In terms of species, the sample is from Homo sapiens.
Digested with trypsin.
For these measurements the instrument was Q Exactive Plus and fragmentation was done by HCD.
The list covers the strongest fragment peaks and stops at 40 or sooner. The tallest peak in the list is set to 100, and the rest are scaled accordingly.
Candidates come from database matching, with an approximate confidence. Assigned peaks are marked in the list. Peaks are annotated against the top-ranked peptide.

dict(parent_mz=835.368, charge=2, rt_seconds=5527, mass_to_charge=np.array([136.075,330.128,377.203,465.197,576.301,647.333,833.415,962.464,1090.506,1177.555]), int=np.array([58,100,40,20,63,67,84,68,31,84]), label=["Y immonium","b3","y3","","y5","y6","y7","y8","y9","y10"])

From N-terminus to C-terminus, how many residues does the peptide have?
The peptide has 14 residues.

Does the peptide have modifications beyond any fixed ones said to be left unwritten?
Nope.

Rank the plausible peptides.
1. VDDYSQEWAAQTEK	0.99

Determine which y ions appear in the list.
y3, y5, y6, y7, y8, y9 and y10.

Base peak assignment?
Ion b3 is the peak at m/z 330.128: the first 3 residues (VDD), charge 1+.

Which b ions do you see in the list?
b3.

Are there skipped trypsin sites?
Zero.